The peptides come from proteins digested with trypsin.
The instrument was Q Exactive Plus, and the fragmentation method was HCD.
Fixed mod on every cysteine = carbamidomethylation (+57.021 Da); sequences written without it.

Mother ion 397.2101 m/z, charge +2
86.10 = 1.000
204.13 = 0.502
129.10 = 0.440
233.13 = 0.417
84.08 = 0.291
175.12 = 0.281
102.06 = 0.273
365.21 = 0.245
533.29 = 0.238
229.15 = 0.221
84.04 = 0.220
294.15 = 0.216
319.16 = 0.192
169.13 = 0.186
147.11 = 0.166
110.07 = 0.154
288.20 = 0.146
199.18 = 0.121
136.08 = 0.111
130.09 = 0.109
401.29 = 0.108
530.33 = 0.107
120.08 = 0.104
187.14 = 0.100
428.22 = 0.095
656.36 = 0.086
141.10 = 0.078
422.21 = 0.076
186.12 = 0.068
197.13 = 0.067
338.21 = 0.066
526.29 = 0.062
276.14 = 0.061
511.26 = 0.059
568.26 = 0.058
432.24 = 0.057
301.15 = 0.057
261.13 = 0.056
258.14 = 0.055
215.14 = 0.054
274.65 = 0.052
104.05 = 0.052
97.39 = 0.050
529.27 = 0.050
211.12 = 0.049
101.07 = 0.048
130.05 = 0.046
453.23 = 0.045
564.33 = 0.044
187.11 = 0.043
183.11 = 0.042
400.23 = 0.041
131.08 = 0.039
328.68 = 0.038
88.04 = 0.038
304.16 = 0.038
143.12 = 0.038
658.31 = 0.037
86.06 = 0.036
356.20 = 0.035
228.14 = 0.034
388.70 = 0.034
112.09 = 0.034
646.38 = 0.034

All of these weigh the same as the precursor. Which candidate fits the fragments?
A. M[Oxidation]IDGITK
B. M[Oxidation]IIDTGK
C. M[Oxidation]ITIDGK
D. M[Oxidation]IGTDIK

Best fit: C

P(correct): 99%
Peak assignments: 84.08 immonium K-NH3, 86.10 immonium L/I, 88.04 immonium D, 104.05 immonium M, 129.10 y(1)-H2O, 130.09 y(1)-NH3, 147.11 y(1), 186.12 y(2)-H2O, 187.11 y(2)-NH3, 197.13 b(2)-CH4SO, 204.13 y(2), 233.13 a(2), 258.14 y(5)-H2O^2, 261.13 b(2), 301.15 y(3)-H2O, 319.16 y(3), 365.21 p-CH4SO^2, 388.70 p-NH3^2, 432.24 y(4), 526.29 b(5)-CH4SO, 533.29 y(5), 646.38 y(6)